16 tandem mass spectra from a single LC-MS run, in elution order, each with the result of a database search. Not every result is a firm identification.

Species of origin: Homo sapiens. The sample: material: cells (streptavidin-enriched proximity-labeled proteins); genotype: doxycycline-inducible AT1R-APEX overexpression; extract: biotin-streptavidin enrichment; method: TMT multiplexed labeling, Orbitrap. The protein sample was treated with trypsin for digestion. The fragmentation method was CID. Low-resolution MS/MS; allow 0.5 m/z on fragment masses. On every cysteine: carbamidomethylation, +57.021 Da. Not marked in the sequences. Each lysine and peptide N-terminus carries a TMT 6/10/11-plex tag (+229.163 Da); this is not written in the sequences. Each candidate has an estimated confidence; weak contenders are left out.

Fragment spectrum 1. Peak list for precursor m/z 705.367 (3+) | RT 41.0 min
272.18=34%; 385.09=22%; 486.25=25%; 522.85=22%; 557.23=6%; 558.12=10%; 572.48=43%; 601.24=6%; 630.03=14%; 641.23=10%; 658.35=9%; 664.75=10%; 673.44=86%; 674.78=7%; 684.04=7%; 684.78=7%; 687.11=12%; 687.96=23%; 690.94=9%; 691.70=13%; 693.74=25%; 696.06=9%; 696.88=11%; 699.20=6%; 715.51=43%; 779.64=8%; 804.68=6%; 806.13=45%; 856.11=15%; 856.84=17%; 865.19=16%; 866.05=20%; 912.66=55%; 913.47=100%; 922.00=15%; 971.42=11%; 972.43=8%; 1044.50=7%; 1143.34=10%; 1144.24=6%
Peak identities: {"y2": 272.18, "y3": 385.09, "y4 or y10²⁺": 486.25, "b9²⁺": 522.85, "y5": 557.23, "b10²⁺": 572.48, "b11²⁺": 601.24, "b5": 630.03, "y6-NH3": 641.23, "y6": 658.35, "b12²⁺": 664.75, "y7": 715.51, "b15²⁺": 779.64, "b16-H2O²⁺": 806.13, "y18²⁺": 856.84, "b17²⁺": 865.19, "b18-H2O²⁺": 912.66, "b18²⁺": 922.00, "y10": 971.42, "y10+i": 972.43, "b9": 1044.50, "b10": 1143.34, "b10+i": 1144.24}
Rank 1: N[Deamidated]GNGGPGPYVGQAGTATLPR
Certainty: 70%
Other contenders: NGN[Deamidated]GGPGPYVGQAGTATLPR (prob. 30%)
The site of the modification is ambiguous.
Protein match: Catenin delta-1 (CTNND1, O60716)
Taxon: Homo sapiens

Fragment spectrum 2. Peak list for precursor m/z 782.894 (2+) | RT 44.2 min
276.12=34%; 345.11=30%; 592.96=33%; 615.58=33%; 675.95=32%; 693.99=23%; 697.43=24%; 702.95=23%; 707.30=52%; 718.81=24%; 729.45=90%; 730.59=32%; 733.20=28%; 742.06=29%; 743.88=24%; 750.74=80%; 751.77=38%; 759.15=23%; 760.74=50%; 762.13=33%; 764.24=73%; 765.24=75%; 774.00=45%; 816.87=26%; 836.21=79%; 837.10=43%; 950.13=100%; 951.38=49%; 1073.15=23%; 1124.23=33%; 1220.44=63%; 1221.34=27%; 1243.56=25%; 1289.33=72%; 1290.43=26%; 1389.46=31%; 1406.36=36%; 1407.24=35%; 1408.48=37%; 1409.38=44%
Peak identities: {"y2": 276.12, "b1": 345.11, "b3": 592.96, "b4": 707.30, "y6": 729.45, "y6+i": 730.59, "prec-H2O²⁺": 774.00, "b5": 836.21, "b5+i": 837.10, "b6": 950.13, "y9": 1073.15, "y10": 1220.44, "y10+i": 1221.34, "b9": 1289.33, "b9+i": 1290.43}
Rank 1: DFTNENPLETR
Certainty: 99%
PTMs: only the fixed ones
Theoretical neutral mass: 1563.7732 Da
Protein match: Sodium/potassium-transporting ATPase subunit alpha-1 (ATP1A1, P05023)
Taxon: Homo sapiens
Cleavage: one end was not made by the enzyme
Order not fixed by the main ion series: P7-E9, T10-R11

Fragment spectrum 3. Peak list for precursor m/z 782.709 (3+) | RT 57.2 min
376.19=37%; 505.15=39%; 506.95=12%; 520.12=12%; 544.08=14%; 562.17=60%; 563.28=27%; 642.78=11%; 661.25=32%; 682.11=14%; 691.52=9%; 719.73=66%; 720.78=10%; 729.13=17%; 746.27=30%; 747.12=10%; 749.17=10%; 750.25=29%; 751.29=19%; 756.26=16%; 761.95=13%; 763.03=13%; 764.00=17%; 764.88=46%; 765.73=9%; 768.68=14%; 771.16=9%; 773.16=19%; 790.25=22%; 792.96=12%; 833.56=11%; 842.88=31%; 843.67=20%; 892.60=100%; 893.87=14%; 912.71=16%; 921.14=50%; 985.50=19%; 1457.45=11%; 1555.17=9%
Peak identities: {"y1": 376.19, "y2": 505.15, "y3": 562.17, "y3+i": 563.28, "y4": 661.25, "b10-H2O²⁺": 719.73, "b10²⁺": 729.13, "y5": 790.25, "b12²⁺": 842.88, "b13²⁺": 892.60, "b14²⁺": 921.14, "b15²⁺": 985.50}
Rank 1: NYSWDDQCSAVEVGEK isolated at M+1
Certainty: 90%
PTMs: only the fixed ones
Theoretical neutral mass: 2344.1047 Da
Protein match: Zinc finger FYVE domain-containing protein 9 (ZFYVE9, O95405)
Taxon: Homo sapiens
Order not fixed by the main ion series: N1-A10

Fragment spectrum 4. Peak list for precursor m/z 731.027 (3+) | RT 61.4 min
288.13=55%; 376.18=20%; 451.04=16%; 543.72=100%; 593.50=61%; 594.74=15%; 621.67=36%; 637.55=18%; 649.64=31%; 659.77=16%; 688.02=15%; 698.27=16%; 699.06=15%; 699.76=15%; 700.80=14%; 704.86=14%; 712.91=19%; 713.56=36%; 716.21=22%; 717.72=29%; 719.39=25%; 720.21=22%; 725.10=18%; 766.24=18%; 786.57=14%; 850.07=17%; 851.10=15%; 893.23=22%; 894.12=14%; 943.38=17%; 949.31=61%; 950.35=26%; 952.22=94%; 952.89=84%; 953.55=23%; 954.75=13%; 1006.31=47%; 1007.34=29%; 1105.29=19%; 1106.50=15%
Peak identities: {"y2": 288.13, "b8²⁺": 543.72, "b9²⁺": 593.50, "y10²⁺": 621.67, "b10²⁺": 649.64, "y6-NH3": 716.21, "prec-H2O³⁺": 725.10, "y7": 893.23, "y7+i": 894.12, "b15-H2O²⁺": 943.38, "b7": 949.31, "b7+i": 950.35, "b15²⁺": 952.22, "y8": 1006.31, "y8+i": 1007.34, "y9": 1105.29}
Rank 1: EAGEYAVHVLCNSEDIR
Certainty: 90%
PTMs: only the fixed ones
Theoretical neutral mass: 2190.0578 Da
Protein match: Filamin-A (FLNA, P21333)
Taxon: Homo sapiens
Cleavage: one end was not made by the enzyme
Order not fixed by the main ion series: E1-V7, C11-D15, I16-R17

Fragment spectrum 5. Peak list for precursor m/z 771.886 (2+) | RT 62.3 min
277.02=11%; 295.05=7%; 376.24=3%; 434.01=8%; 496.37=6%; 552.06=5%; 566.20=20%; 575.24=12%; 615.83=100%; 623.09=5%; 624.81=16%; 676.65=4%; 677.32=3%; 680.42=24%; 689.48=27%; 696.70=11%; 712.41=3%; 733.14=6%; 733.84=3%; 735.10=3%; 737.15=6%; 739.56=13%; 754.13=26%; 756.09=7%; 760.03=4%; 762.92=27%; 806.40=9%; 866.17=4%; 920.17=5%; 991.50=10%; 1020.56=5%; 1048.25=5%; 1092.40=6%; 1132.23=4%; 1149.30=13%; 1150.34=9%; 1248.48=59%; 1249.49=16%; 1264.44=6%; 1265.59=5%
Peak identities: {"y2-H2O": 277.02, "y2": 295.05, "y3-H2O": 376.24, "b3-H2O": 496.37, "y5": 552.06, "y6": 623.09, "b4": 677.32, "y7": 737.15, "prec-H2O²⁺": 762.92, "b5": 806.40, "y8": 866.17, "b6": 920.17, "b7": 991.50, "a8": 1020.56, "b8": 1048.25, "b9": 1149.30, "b9+i": 1150.34, "b10": 1248.48, "b10+i": 1249.49}
Rank 1: QVGYENAGTVEF
Certainty: 99%
PTMs: only the fixed ones
Theoretical neutral mass: 1541.7565 Da
Protein match: Pyruvate carboxylase, mitochondrial (PC, P11498)
Taxon: Homo sapiens
Cleavage: one end was not made by the enzyme
Order not fixed by the main ion series: Q1-Y4, E11-F12

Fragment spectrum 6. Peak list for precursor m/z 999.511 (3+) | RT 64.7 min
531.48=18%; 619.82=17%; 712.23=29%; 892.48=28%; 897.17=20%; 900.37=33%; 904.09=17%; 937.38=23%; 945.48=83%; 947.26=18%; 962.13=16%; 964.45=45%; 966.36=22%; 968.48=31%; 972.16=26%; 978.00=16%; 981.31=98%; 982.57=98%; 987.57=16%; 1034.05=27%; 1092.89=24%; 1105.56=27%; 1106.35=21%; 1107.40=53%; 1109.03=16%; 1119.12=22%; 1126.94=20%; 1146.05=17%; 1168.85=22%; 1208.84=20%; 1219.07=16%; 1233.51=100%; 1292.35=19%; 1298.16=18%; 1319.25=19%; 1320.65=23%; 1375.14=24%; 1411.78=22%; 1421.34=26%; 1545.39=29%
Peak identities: {"b16²⁺": 945.48, "y9": 1107.40, "b19²⁺": 1126.94, "y22²⁺": 1233.51, "b22²⁺": 1298.16, "y11": 1319.25, "b24²⁺": 1411.78, "y13": 1545.39}
Rank 1: STLPPAGRPSEEPEPDYEAIQTLNR
Certainty: 60%

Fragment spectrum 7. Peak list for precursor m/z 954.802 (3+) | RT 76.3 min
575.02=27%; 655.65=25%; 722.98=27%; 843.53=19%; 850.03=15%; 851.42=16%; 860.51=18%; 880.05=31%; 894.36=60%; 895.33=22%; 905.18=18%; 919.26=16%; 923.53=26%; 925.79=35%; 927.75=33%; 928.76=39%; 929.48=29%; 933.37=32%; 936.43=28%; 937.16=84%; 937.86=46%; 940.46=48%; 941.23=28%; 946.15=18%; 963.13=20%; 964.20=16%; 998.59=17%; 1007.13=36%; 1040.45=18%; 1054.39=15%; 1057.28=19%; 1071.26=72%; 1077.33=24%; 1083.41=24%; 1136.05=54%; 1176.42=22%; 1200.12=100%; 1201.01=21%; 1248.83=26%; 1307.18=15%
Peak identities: {"b10²⁺": 655.65, "b14²⁺": 894.36, "b16²⁺": 1007.13, "b17²⁺": 1071.26, "b8": 1083.41, "b18²⁺": 1136.05, "y21²⁺ or b19²⁺": 1200.12, "y22²⁺ or b20²⁺": 1248.83}
Rank 1: HPVTGQFSPENSEFILQEEPNPH
Certainty: 30%

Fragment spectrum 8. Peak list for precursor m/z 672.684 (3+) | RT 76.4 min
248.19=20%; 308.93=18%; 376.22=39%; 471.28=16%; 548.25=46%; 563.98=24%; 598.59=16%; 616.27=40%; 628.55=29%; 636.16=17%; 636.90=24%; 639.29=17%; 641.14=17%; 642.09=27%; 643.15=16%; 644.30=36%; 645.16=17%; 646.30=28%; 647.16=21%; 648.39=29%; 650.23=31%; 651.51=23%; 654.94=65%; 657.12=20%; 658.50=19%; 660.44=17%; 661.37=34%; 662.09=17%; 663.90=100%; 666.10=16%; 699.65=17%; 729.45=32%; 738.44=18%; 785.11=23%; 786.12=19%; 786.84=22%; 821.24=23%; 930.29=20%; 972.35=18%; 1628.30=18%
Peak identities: {"y5²⁺": 308.93, "b2": 471.28, "y5": 616.27, "b9²⁺ or y11-NH3²⁺": 636.16, "y11²⁺": 644.30, "b4": 729.45, "b6": 972.35}
Rank 1: LQEEGWLEGELN[Deamidated]GRR
Certainty: 45%

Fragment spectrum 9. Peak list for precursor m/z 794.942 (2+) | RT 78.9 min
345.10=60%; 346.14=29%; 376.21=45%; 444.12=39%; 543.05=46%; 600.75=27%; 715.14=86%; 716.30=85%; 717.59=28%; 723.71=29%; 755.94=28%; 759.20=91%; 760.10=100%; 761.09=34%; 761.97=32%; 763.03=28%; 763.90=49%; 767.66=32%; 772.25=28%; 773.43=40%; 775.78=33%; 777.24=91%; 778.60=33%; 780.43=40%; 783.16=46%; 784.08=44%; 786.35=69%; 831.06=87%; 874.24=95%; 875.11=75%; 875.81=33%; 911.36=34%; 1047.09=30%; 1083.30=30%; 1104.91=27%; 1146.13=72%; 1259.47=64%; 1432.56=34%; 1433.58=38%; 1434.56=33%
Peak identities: {"b1": 345.10, "b2": 444.12, "b3": 543.05, "b5": 715.14, "y7": 759.20, "y8": 874.24, "b9-H2O": 1083.30}
Rank 1: DVVGN[Deamidated]DVATILSR
Certainty: 95%
PTMs: deamidation on N5
Theoretical neutral mass: 1587.8671 Da
Protein match: Actin-binding protein WASF2 (WASF2, Q9Y6W5)
Taxon: Homo sapiens
Order not fixed by the main ion series: G4-N5, V7-R13

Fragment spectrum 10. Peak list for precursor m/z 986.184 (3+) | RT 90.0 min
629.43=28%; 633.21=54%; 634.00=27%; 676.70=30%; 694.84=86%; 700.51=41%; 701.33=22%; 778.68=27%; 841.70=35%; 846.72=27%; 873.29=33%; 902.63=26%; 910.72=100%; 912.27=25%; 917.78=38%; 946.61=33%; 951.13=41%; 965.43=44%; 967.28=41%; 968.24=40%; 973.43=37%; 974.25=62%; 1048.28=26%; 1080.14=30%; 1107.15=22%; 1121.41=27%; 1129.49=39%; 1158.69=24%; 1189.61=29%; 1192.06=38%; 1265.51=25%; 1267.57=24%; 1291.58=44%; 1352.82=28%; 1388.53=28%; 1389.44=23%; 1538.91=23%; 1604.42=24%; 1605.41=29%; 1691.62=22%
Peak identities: {"b11²⁺": 694.84, "y4": 700.51, "y4+i": 701.33, "y13²⁺": 841.70, "b14²⁺": 846.72, "b6": 873.29, "y6": 910.72, "b19²⁺": 1129.49, "y9": 1265.51, "b22²⁺": 1291.58, "y10": 1352.82, "b11": 1388.53, "b11+i": 1389.44, "b14": 1691.62}
Rank 1: ETAIQTEDSAISESPEEPLPNLK
Certainty: 90%
PTMs: only the fixed ones
Theoretical neutral mass: 2955.5330 Da
Protein match: Cordon-bleu protein-like 1 (COBLL1, Q53SF7)
Taxon: Homo sapiens
Order not fixed by the main ion series: E1-T6, E7-A10, S12-E13, P15-E17, P18-L19, P20-L22

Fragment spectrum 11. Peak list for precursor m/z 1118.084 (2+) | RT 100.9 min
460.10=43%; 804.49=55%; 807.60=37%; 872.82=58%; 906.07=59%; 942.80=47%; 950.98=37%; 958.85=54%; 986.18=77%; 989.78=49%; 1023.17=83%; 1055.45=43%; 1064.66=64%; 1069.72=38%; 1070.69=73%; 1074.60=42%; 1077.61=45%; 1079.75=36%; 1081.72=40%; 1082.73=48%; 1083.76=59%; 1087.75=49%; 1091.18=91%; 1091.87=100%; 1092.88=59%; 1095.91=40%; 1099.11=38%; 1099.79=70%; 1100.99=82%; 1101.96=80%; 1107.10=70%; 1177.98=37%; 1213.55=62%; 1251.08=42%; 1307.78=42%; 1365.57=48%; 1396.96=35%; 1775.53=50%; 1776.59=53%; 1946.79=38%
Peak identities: none
Rank 1: unidentified

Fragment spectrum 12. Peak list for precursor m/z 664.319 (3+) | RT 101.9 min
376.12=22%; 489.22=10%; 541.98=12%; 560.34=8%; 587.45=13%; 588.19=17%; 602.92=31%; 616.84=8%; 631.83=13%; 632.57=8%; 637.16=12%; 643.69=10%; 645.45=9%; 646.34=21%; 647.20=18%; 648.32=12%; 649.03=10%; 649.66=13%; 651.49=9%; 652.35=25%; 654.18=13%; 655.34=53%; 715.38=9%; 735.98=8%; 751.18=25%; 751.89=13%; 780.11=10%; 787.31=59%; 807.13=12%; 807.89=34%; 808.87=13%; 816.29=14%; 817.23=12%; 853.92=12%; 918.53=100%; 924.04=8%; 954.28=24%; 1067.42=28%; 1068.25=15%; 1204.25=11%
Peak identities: {"b8²⁺": 602.92, "b9²⁺": 651.49, "y6": 787.31, "b5": 807.13, "y13-H2O²⁺": 807.89, "b12²⁺": 853.92, "b13²⁺": 918.53, "b6": 954.28, "b7": 1067.42, "b7+i": 1068.25}
Rank 1: EEFTAFLHPEEFEH
Certainty: 99%
PTMs: only the fixed ones
Theoretical neutral mass: 1989.9311 Da
Protein match: Reticulocalbin-1 (RCN1, Q15293)
Taxon: Homo sapiens
Cleavage: one end was not made by the enzyme
Order not fixed by the main ion series: E1-A5, E10-F12

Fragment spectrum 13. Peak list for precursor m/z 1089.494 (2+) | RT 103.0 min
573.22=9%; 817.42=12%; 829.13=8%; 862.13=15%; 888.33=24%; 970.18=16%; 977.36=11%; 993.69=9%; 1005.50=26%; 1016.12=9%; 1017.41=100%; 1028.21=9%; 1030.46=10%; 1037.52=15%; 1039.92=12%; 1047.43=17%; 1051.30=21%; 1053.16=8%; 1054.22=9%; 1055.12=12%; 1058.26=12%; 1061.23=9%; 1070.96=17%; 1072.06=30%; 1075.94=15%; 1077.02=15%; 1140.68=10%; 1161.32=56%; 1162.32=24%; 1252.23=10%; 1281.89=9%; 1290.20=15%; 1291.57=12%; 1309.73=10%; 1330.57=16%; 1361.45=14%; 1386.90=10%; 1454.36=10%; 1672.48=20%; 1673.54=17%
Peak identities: {"b4": 573.22, "b6": 817.42, "b7": 888.33, "y8": 977.36, "b8": 1017.41, "y10": 1161.32, "y10+i": 1162.32, "y11": 1290.20, "b11": 1330.57, "y12": 1361.45, "b14": 1672.48, "b14+i": 1673.54}
Rank 1: DGGNPFAEPSELDNPFQD
Certainty: 90%
PTMs: only the fixed ones
Theoretical neutral mass: 2176.9752 Da
Protein match: Secretory carrier-associated membrane protein 3 (SCAMP3, O14828)
Taxon: Homo sapiens
Cleavage: one end was not made by the enzyme
Order not fixed by the main ion series: D1-N4, P5-F6, P9-S10, L12-N14, P15-D18

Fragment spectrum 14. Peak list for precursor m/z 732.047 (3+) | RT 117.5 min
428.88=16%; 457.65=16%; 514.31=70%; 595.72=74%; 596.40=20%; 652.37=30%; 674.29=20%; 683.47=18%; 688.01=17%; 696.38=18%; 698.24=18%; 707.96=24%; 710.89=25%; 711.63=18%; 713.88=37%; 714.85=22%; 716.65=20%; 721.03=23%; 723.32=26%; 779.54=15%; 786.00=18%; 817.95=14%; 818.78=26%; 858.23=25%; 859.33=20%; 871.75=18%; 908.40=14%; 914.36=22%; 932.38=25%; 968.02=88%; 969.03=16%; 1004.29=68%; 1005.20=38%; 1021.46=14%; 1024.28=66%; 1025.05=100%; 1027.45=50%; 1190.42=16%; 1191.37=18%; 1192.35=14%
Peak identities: {"b8²⁺": 514.31, "b9²⁺": 595.72, "b13²⁺": 818.78, "b7": 914.36, "b15²⁺": 932.38, "b16²⁺": 968.02, "y9": 1004.29, "y9+i": 1005.20, "b17²⁺": 1024.28, "b8": 1027.45, "b9": 1190.42}
Rank 1: LDN[Deamidated]GQVGLYPANYVEAIQ
Certainty: 50%

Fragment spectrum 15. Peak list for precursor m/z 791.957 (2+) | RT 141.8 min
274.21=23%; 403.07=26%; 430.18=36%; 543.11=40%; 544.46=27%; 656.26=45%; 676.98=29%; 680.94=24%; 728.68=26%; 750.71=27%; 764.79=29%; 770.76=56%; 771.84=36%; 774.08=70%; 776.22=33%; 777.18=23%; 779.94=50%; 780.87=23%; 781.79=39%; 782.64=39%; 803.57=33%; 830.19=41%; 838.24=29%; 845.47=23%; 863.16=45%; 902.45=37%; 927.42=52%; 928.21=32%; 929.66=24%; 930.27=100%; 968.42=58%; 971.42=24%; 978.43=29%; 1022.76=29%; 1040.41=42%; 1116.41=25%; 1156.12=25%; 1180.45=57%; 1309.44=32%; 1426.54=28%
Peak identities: {"y2": 274.21, "y3": 403.07, "b2": 430.18, "b3": 543.11, "b4": 656.26, "y5": 680.94, "y6": 779.94, "y6+i": 780.87, "b5": 803.57, "b6": 902.45, "y7": 927.42, "y8": 1040.41, "b8": 1180.45, "b9": 1309.44}
Rank 1: SLLIFVYDEVR
Certainty: 99%
PTMs: only the fixed ones
Theoretical neutral mass: 1581.8969 Da
Protein match: Sodium/potassium-transporting ATPase subunit alpha-1 (ATP1A1, P05023)
Taxon: Homo sapiens
Cleavage: one end was not made by the enzyme
Order not fixed by the main ion series: S1-L2, Y7-D8, V10-R11

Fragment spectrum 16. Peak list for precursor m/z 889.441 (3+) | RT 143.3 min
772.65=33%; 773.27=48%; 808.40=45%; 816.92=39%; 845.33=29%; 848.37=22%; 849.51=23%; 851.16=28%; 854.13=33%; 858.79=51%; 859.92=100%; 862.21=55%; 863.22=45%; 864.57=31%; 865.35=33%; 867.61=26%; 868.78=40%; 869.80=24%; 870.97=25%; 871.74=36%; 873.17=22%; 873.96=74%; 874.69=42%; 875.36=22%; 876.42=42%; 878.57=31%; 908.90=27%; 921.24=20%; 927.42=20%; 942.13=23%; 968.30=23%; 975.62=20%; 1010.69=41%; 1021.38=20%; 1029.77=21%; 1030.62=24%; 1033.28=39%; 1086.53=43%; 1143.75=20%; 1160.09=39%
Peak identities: {"b12²⁺": 773.27, "b13²⁺": 808.40, "b14²⁺": 865.35, "b18²⁺": 1086.53, "b19²⁺": 1160.09}
Rank 1: LDNYDAPDIANIAISNELFEEA
Certainty: 60%